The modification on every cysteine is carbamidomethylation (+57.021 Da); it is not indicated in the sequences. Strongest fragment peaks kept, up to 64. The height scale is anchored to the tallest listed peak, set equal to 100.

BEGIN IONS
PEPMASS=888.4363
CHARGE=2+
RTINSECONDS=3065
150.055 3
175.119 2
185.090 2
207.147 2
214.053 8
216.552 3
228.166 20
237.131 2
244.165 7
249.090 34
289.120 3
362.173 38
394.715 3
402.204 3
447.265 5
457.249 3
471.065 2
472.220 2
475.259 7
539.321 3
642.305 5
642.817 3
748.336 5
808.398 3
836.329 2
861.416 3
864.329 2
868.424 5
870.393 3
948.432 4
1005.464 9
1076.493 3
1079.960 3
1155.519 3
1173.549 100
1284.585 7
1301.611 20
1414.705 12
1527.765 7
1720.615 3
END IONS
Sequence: no peptide assigned
Observed mass: 1774.858 Da

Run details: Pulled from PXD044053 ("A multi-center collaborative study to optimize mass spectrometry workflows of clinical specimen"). This sample is of Homo sapiens origin. Enzyme used for proteolysis: trypsin. Fragmentation | HCD.